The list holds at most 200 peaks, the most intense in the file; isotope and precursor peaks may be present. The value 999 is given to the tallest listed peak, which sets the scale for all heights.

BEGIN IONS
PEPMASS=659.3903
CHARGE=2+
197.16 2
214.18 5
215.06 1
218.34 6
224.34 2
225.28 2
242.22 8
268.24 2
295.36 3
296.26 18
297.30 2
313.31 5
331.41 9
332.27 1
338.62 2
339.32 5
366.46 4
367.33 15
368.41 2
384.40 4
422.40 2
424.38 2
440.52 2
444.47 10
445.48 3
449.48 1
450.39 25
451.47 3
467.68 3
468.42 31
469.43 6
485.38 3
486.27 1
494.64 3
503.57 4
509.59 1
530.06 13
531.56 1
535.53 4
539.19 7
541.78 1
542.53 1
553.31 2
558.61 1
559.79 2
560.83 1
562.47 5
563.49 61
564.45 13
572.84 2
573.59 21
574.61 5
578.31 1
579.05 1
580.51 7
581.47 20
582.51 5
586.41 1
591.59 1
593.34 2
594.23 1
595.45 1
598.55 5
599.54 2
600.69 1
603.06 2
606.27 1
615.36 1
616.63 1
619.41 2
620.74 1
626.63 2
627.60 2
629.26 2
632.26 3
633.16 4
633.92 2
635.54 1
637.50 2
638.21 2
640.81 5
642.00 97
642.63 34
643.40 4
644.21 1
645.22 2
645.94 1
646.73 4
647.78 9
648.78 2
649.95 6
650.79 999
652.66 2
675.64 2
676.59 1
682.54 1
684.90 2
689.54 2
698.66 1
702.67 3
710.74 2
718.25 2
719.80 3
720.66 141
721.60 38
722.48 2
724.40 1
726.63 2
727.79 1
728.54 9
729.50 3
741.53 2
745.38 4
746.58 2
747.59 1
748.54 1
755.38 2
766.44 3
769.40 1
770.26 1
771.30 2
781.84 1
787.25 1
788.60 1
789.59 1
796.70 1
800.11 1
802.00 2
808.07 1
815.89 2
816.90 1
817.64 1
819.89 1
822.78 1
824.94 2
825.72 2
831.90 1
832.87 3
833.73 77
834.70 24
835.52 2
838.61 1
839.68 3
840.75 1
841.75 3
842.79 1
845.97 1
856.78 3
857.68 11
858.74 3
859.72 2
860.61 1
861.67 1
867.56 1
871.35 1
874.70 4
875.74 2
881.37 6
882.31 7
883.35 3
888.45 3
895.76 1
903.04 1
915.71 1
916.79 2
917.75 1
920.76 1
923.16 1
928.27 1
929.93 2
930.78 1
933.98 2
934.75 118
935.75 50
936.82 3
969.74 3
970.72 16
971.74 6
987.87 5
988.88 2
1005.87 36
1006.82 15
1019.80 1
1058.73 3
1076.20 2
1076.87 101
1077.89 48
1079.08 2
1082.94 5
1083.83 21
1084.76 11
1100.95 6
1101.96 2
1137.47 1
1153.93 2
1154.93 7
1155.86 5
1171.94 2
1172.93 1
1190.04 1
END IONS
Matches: {"QIAATIFELIAK": "99%"}
Precursor mass error: -3.3 ppm | Matched intensity: 71% | Cleavages seen: 6 of 11 | Protein: Enoyl reductase (ER) domain-containing protein (SELMODRAFT_271100, D8RU69) | Species: Selaginella moellendorffii | Measured neutral mass: 1316.766 Da | Residues the ladder does not order: Q1-I2, E8-K12
Explained peaks: 468.42 b5-NH3+ | 469.43 b5-NH3+ iso1 | 573.59 y5+ | 574.61 y5+ iso1 | 581.47 b6-NH3+ | 582.51 b6-NH3+ iso1 | 650.79 prec-H2O++ | 720.66 y6+ | 721.60 y6+ iso1 | 833.73 y7+ | 834.70 y7+ iso1 | 934.75 y8+ | 935.75 y8+ iso1 | 1005.87 y9+ | 1006.82 y9+ iso1 | 1076.87 y10+ | 1077.89 y10+ iso1 | 1083.83 b10-NH3+ | 1084.76 b10-NH3+ iso1

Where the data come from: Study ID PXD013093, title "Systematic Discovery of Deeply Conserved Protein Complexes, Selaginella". Sample species: Selaginella moellendorffii. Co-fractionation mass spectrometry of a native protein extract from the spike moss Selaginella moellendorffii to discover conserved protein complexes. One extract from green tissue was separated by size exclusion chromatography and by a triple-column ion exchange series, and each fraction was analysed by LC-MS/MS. The peptides result from digestion with trypsin. The mass spectrometer used for acquisition was Orbitrap Fusion Lumos. Fragment masses are of low resolution, good to about 0.5 m/z.